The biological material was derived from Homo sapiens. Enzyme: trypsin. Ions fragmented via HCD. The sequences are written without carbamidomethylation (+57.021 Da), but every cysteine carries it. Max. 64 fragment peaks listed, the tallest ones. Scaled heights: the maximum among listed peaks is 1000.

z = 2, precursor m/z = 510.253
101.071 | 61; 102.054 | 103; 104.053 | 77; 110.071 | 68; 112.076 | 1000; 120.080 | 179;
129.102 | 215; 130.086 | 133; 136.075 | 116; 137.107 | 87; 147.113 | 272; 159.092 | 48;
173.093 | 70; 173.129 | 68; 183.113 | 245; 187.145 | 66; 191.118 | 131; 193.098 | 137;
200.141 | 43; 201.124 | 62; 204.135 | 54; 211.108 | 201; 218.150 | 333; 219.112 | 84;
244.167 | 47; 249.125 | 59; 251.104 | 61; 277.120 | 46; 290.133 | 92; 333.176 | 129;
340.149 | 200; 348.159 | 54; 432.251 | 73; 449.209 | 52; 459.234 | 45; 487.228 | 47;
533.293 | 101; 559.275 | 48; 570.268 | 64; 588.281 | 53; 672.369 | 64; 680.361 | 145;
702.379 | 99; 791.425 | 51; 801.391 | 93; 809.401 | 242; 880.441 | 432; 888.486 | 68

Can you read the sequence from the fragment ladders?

Precursor m/z 510.253 at 2+ works out to 1018.491 Da neutral mass.

y series | from C-terminus | start H2O + H+ (19.018):
y1 147.113: +128.095 = K
y2 218.150: +71.037 = A
y3 333.176: +115.026 = D
y5 533.293: +200.117 = a mass that would fit L/I + S, or T + V
y6 680.361: +147.068 = F
y7 809.401: +129.040 = E
y8 880.441: +71.040 = A
Subtract the last y ion from the whole peptide (MH+): 139.06 = P with the terminal +42.01

Reading from the N-terminal end, the b series starts at a proton (1.007):
b? 211.108: +210.101 = a gap of unknown composition
b? 340.149: +129.041 = E

Combined: [Acetyl]-PAEF[200.117]DAK. These steps give only the mass of each gap.

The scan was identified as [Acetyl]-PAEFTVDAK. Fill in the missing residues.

The gap of 200.117 is TV, calculated 200.116.
The peptide's calculated mass is 1018.497 Da.

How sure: 0.99
Ions assigned: 112.076 -> a1; 880.441 -> y8; 218.150 -> y2; 147.113 -> y1; 183.113 -> a2; 809.401 -> y7; 129.102 -> y1-H2O; 211.108 -> b2; 340.149 -> b3; 120.080 -> imm. F; 680.361 -> y6; 193.098 -> b2-H2O; 130.086 -> y1-NH3; 333.176 -> y3; 102.054 -> imm. E; 533.293 -> y5; 201.124 -> y2-NH3; 249.125 -> int(FT); 277.120 -> int(EF); 200.141 -> y2-H2O